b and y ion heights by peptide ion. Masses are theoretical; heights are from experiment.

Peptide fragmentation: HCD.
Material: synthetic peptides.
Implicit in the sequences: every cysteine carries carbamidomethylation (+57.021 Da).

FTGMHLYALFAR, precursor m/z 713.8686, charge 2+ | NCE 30
	175.119   15 "y1"
	246.156   5 "y2"
	249.123   8 "b2"
	306.145   20 "b3"
	393.224   13 "y3"
	437.185   2 "b4"
	495.780   65 "y8 2+"
	506.309   13 "y4"
	561.300   12 "y9 2+"
	574.244   27 "b5"
	577.346   32 "y5"
	589.811   37 "y10 2+"
	640.334   40 "y11 2+"
	687.328   29 "b6"
	740.409   100 "y6"
	850.392   8 "b7"
	853.493   83 "y7"
	921.429   9 "b8"
	990.552   57 "y8"
	1034.513   6 "b9"
	1121.592   5 "y9"
	1178.614   20 "y10"
	1181.581   2 "b10"

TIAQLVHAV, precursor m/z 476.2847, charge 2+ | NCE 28
	118.086   1 "y1"
	189.123   2 "y2"
	215.139   41 "b2"
	286.176   5 "b3"
	326.182   44 "y3"
	333.700   1 "y6 2+"
	369.219   2 "y7 2+"
	382.227   1 "b7 2+"
	414.235   2 "b4"
	425.251   12 "y4"
	425.761   1 "y8 2+"
	527.319   1 "b5"
	538.335   16 "y5"
	626.387   1 "b6"
	666.393   12 "y6"
	737.430   100 "y7"
	763.446   1 "b7"
	834.483   1 "b8"
	850.515   2 "y8"

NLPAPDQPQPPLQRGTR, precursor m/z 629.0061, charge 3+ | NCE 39
	175.119   24 "y1"
	228.134   12 "b2"
	276.167   1 "y2"
	325.187   6 "b3"
	333.188   7 "y3"
	414.246   2 "y7 2+"
	462.772   43 "y8 2+"
	489.289   1 "y4"
	526.802   7 "y9 2+"
	575.328   94 "y10 2+"
	617.348   3 "y5"
	639.357   100 "y11 2+"
	696.871   24 "y12 2+"
	745.397   71 "y13 2+"
	780.916   20 "y14 2+"
	827.485   3 "y7"
	829.442   57 "y15 2+"
	924.537   20 "y8"
	1052.596   4 "y9"
	1149.649   9 "y10"

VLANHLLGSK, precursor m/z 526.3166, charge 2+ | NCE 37
	147.113   37 "y1"
	213.160   74 "b2"
	234.145   23 "y2"
	284.197   10 "b3"
	291.166   56 "y3"
	327.700   27 "y6 2+"
	384.722   29 "y7 2+"
	404.250   65 "y4"
	420.240   36 "y8 2+"
	476.782   40 "y9 2+"
	517.334   54 "y5"
	535.299   19 "b5"
	648.383   12 "b6"
	654.393   51 "y6"
	768.436   39 "y7"
	839.473   100 "y8"
	952.557   23 "y9"

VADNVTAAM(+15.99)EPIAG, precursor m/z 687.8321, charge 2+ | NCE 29
	147.076   71 "y2"
	171.113   31 "b2"
	260.160   10 "y3"
	286.140   14 "b3"
	357.213   85 "y4"
	400.183   55 "b4"
	486.256   20 "y5"
	499.251   84 "b5"
	600.299   39 "b6"
	633.291   8 "y6"
	671.336   43 "b7"
	704.328   13 "y7"
	742.373   33 "b8"
	889.408   24 "b9"
	1018.451   100 "b10"

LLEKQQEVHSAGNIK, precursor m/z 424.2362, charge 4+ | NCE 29
	147.113   17 "y1"
	227.175   8 "b2"
	260.197   3 "y2"
	363.698   14 "y7 2+"
	413.233   10 "y8 2+"
	431.261   5 "y4"
	440.902   3 "b12 3+"
	446.909   23 "y12 3+"
	477.754   4 "y9 2+"
	478.916   5 "b13 3+"
	489.923   33 "y13 3+"
	502.298   7 "y5"
	527.618   100 "y14 3+"
	541.783   10 "y10 2+"
	589.330   23 "y6"
	596.820   14 "b10 2+"
	605.812   14 "y11 2+"
	660.849   4 "b12 2+"
	669.860   18 "y12 2+"
	726.389   8 "y7"
	734.381   8 "y13 2+"

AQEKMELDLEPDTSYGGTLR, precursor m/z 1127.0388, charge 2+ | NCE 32
	175.119   10 "y1"
	200.103   30 "b2"
	329.146   20 "b3"
	503.294   8 "y5"
	588.281   25 "b5"
	717.324   10 "b6"
	830.408   9 "b7"
	854.437   48 "y8"
	945.435   17 "b8"
	1066.516   100 "y10"
	1187.561   7 "b10"
	1195.559   26 "y11"
	1308.643   30 "y12"
	1423.670   26 "y13"
	1536.754   17 "y14"
	1665.797   6 "y15"

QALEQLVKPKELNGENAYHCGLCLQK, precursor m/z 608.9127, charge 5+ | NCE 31
	147.113   57 "y1"
	200.103   20 "b2"
	275.171   22 "y2"
	313.187   9 "b3"
	388.255   24 "y3"
	439.715   13 "y7 2+"
	442.230   10 "b4"
	508.244   64 "y8 2+"
	548.286   40 "y4"
	570.288   19 "b5"
	589.776   41 "y9 2+"
	625.294   46 "y10 2+"
	661.370   11 "y5"
	682.316   100 "y11 2+"
	711.007   77 "y18 3+"
	718.392   62 "y6"
	746.837   21 "y12 2+"
	753.705   42 "y19 3+"
	775.348   84 "y13 2+"
	786.728   32 "y20 3+"
	824.423   38 "y21 3+"
	832.369   52 "y14 2+"
	867.109   20 "y22 3+"
	878.422   77 "y7"
	888.911   14 "y15 2+"
	896.484   10 "b16 2+"
	953.433   18 "y16 2+"
	1015.481   29 "y8"
	1017.480   12 "y17 2+"
	1066.007   29 "y18 2+"
	1178.545   9 "y9"

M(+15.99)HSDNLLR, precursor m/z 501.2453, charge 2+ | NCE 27
	175.119   15 "y1"
	285.102   40 "b2"
	288.203   4 "y2"
	372.134   5 "b3"
	401.287   2 "y3"
	427.728   30 "y7 2+"
	487.161   5 "b4"
	515.330   15 "y4"
	601.203   1 "b5"
	630.357   18 "y5"
	714.288   5 "b6"
	717.389   100 "y6"
	827.372   3 "b7"
	854.448   14 "y7"

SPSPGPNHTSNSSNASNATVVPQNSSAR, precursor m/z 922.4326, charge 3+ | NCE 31
	175.119   3 "y1"
	185.092   7 "b2"
	246.156   1 "y2"
	272.124   5 "b3"
	333.188   2 "y3"
	369.177   1 "b4"
	380.191   16 "y7 2+"
	420.220   2 "y4"
	426.198   1 "b5"
	429.725   3 "y8 2+"
	438.204   1 "b9 2+"
	534.263   4 "y5"
	538.741   1 "b11 2+"
	582.257   1 "b12 2+"
	625.773   1 "b13 2+"
	637.294   1 "b7"
	662.322   4 "y6"
	682.795   3 "b14 2+"
	718.313   8 "b15 2+"
	759.374   100 "y7"
	761.829   3 "b16 2+"
	774.353   2 "b8"
	818.851   3 "b17 2+"
	854.370   8 "b18 2+"
	858.443   38 "y8"
	875.401   2 "b9"
	904.893   3 "b19 2+"
	957.511   18 "y9"
	962.433   1 "b10"
	1058.559   19 "y10"
	1076.476   2 "b11"
	1129.596   7 "y11"
	1163.508   2 "b12"
	1243.639   5 "y12"
	1250.540   1 "b13"
	1330.671   4 "y13"
	1364.583   1 "b14"
	1435.620   3 "b15"
	1522.652   1 "b16"

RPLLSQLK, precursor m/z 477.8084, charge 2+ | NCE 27
	147.113   50 "y1"
	254.161   2 "b2"
	260.197   27 "y2"
	284.184   2 "b5 2+"
	348.214   5 "b6 2+"
	367.245   2 "b3"
	399.758   5 "y7 2+"
	404.756   2 "b7 2+"
	475.287   8 "y4"
	480.329   20 "b4"
	567.361   19 "b5"
	588.372   2 "y5"
	695.420   100 "b6"
	701.456   2 "y6"
	798.508   23 "y7"
	808.504   74 "b7"

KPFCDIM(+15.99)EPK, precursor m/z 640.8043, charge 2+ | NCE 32
	147.113   9 "y1"
	226.155   38 "b2"
	244.166   100 "y2"
	324.644   1 "b5 2+"
	373.223   8 "b3"
	381.186   1 "b6 2+"
	454.696   3 "y7 2+"
	454.704   3 "b7 2+"
	519.225   1 "b8 2+"
	520.244   5 "y4"
	528.230   4 "y8 2+"
	533.254   2 "b4"
	567.752   2 "b9 2+"
	576.757   50 "y9 2+"
	633.328   11 "y5"
	648.281   10 "b5"
	748.355   8 "y6"
	761.365   8 "b6"
	908.385   26 "y7"
	908.400   26 "b7"
	1037.443   18 "b8"
	1055.454   24 "y8"
	1134.496   2 "b9"
	1152.506   30 "y9"

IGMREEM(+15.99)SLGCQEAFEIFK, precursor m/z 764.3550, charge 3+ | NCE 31
	147.113   55 "y1"
	171.113   13 "b2"
	294.181   65 "y2"
	407.265   24 "y3"
	432.191   22 "b7 2+"
	475.707   30 "b8 2+"
	506.261   11 "y8 2+"
	536.308   33 "y4"
	560.760   13 "b10 2+"
	586.276   15 "y9 2+"
	683.376   47 "y5"
	716.340   34 "b6"
	754.413   60 "y6"
	769.326   11 "b13 2+"
	863.375   32 "b7"
	883.456   66 "y7"
	950.407   81 "b8"
	1011.515   48 "y8"
	1063.491   52 "b9"
	1120.513   51 "b10"
	1171.545   39 "y9"
	1228.567   100 "y10"
	1280.543   17 "b11"
	1428.683   9 "y12"

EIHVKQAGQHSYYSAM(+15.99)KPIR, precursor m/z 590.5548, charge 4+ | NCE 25
	175.119   25 "y1"
	243.134   32 "b2"
	330.697   18 "y5 2+"
	380.193   53 "b3"
	385.256   100 "y3"
	456.896   39 "y11 3+"
	479.261   22 "b4"
	496.270   22 "b9 2+"
	513.351   19 "y4"
	518.589   13 "y13 3+"
	543.599   15 "b14 3+"
	564.799   40 "b10 2+"
	572.795   45 "y9 2+"
	584.954   39 "y15 3+"
	608.315   27 "b11 2+"
	616.311   60 "y10 2+"
	627.653   62 "y16 3+"
	660.676   90 "y17 3+"
	684.840   53 "y11 2+"
	691.339   16 "b18 3+"
	706.362   100 "y18 3+"
	812.899   18 "y14 2+"
	818.455   14 "y7"
	850.413   24 "b15 2+"
	876.928   15 "y15 2+"
	923.931   26 "b16 2+"